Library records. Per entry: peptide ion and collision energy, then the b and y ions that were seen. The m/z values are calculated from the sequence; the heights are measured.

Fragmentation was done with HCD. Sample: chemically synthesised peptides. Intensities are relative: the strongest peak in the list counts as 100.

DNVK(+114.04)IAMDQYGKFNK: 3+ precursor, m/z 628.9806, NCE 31
147.113 [12] = y1+
230.077 [100] = b2+
261.156 [13] = y2+
297.174 [1] = y5++
329.146 [15] = b3+
378.706 [6] = y6++
408.224 [18] = y3+
442.735 [6] = y7++
500.248 [15] = y8++
536.319 [7] = y4+
565.769 [23] = y9++
571.283 [11] = b4+
593.341 [44] = y5+
601.287 [56] = y10++
657.829 [71] = y11++
684.367 [5] = b5+
739.359 [7] = b12++
755.405 [7] = b6+
756.404 [38] = y6+
778.898 [63] = y12++
812.893 [2] = b13++
828.432 [23] = y13++
884.462 [12] = y7+
885.454 [9] = y14++
886.445 [7] = b7+
999.489 [24] = y8+
1001.472 [3] = b8+
1129.531 [2] = b9+
1130.530 [14] = y9+
1201.567 [24] = y10+
1314.651 [7] = y11+

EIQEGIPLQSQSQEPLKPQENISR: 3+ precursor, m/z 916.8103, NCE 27
243.134 [2] = b2+
371.193 [4] = b3+
489.278 [1] = y4+
500.235 [2] = b4+
557.257 [9] = b5+
591.336 [1] = y10++
670.341 [6] = b6+
763.402 [1] = y13++
843.432 [17] = y7+
870.947 [6] = y15++
934.977 [5] = y16++
971.527 [2] = y8+
991.519 [2] = y17++
1040.045 [100] = y18++
1096.587 [4] = y19++
1125.098 [11] = y20++
1181.664 [8] = y10+
1189.619 [6] = y21++
1253.648 [2] = y22++
1310.706 [1] = y11+
1525.797 [1] = y13+

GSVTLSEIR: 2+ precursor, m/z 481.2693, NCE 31
145.061 [5] = b2+
175.119 [7] = y1+
244.129 [3] = b3+
288.203 [21] = y2+
345.177 [9] = b4+
417.246 [6] = y3+
504.278 [59] = y4+
617.362 [54] = y5+
718.409 [100] = y6+
817.478 [10] = y7+

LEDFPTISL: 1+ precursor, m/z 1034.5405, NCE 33
219.134 [17] = y2+
243.134 [36] = b2+
332.218 [11] = y3+
358.161 [100] = b3+
433.266 [3] = y4+
505.229 [17] = b4+
530.318 [57] = y5+
602.282 [5] = b5+
677.387 [4] = y6+
703.330 [6] = b6+
816.414 [3] = b7+

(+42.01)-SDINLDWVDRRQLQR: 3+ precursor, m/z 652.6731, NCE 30
175.119 [18] = y1+
245.077 [3] = b2+
350.714 [6] = y5++
358.161 [25] = b3+
416.262 [2] = y3+
428.765 [100] = y6++
472.204 [10] = b4+
486.278 [2] = y7++
535.812 [2] = y8++
544.320 [4] = y4+
585.288 [8] = b5+
628.852 [36] = y9++
686.366 [8] = y10++
700.315 [3] = b6+
700.421 [1] = y5+
706.849 [3] = b11++
742.908 [6] = y11++
799.929 [16] = y12++
827.421 [2] = b13++
856.471 [3] = y13++
886.394 [2] = b7+
891.450 [7] = b14++
913.985 [2] = y14++

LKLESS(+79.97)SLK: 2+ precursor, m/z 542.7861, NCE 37
147.113 [73] = y1+
242.186 [100] = b2+
260.197 [20] = y2+
286.176 [5] = b5++
347.229 [44] = y3+
355.270 [44] = b3+
484.313 [10] = b4+
486.244 [21] = y8++
514.227 [4] = y4+
601.259 [5] = y5+
730.302 [8] = y6+
843.386 [65] = y7+

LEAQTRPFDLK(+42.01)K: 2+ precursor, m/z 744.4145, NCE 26
147.113 [29] = y1+
243.134 [20] = b2+
314.171 [7] = b3+
317.218 [37] = y2+
430.302 [62] = y3+
442.230 [2] = b4+
529.767 [5] = b9++
545.329 [9] = y4+
587.833 [6] = y9++
623.351 [100] = y10++
671.362 [23] = b11++
687.872 [15] = y11++
699.378 [28] = b6+
789.451 [21] = y6+
943.500 [8] = b8+
945.552 [5] = y7+
1046.599 [11] = y8+
1058.526 [79] = b9+
1171.611 [43] = b10+
1174.658 [6] = y9+
1245.695 [14] = y10+
1341.716 [49] = b11+

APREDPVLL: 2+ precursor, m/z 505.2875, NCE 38
132.102 [12] = y1+
245.186 [21] = y2+
285.138 [7] = b5++
325.198 [3] = b3+
333.664 [9] = b6++
454.241 [4] = b4+
569.268 [100] = b5+
666.321 [40] = b6+
765.389 [61] = b7+
878.473 [7] = b8+

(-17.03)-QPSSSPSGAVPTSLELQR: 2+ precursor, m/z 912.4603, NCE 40
175.119 [26] = y1+
209.092 [18] = b2+
296.124 [23] = b3+
303.178 [7] = y2+
383.156 [2] = b4+
416.262 [17] = y3+
470.188 [5] = b5+
545.304 [7] = y4+
654.273 [2] = b7+
658.388 [5] = y5+
745.420 [6] = y6+
846.468 [4] = y7+
943.521 [100] = y8+
1042.589 [16] = y9+
1113.626 [6] = y10+
1170.648 [13] = y11+
1257.680 [6] = y12+
1354.733 [22] = y13+

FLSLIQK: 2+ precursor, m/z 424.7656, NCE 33
147.113 [22] = y1+
261.160 [17] = b2+
275.171 [46] = y2+
348.192 [3] = b3+
388.255 [37] = y3+
501.340 [11] = y4+
588.372 [100] = y5+
701.456 [26] = y6+

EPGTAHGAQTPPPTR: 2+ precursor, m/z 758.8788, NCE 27
175.119 [5] = y1+
456.209 [6] = b5+
470.272 [6] = y4+
531.278 [45] = y10++
567.325 [82] = y5+
593.268 [9] = b6+
617.320 [5] = y12++
645.831 [67] = y13++
668.373 [19] = y6+
694.357 [100] = y14++
796.431 [15] = y7+
849.385 [8] = b9+
867.468 [12] = y8+
924.490 [79] = y9+
950.433 [20] = b10+
1061.549 [34] = y10+
1132.586 [6] = y11+